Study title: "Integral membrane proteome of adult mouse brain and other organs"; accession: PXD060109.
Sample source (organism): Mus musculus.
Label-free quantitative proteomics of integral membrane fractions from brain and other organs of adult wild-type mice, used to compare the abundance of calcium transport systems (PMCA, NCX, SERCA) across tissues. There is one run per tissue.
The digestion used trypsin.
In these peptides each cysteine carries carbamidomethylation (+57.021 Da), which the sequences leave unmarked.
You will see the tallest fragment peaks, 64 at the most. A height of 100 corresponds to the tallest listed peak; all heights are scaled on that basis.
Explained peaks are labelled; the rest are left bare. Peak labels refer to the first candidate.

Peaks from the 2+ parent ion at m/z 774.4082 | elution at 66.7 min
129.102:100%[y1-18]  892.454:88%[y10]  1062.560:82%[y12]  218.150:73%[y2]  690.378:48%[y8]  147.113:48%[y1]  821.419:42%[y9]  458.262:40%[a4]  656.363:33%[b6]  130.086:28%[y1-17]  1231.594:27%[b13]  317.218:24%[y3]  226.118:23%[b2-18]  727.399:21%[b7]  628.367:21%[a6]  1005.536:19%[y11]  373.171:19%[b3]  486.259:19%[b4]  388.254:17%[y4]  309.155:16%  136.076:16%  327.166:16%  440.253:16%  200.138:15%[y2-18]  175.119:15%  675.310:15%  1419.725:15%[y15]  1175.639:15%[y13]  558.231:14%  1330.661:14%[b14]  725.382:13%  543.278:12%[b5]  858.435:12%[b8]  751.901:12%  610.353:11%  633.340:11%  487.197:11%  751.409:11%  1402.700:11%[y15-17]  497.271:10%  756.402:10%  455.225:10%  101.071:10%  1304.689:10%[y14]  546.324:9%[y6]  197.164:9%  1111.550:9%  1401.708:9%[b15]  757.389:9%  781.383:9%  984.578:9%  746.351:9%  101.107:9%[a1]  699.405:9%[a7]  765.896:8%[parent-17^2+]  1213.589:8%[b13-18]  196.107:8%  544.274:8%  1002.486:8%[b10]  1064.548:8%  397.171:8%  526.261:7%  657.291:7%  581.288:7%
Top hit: KS[Formyl]EIGIAMGSGTAVAK
Est. probability: 90%
Also possible: nothing close
Mods: formylation on S2
Chemical formula: C65H114N18O23S
Error: -0.4 ppm
Share of listed intensity explained: 74%
Precursor neutral mass: 1546.802 Da
Order not fixed by the main ion series: G9-S10, G11-T12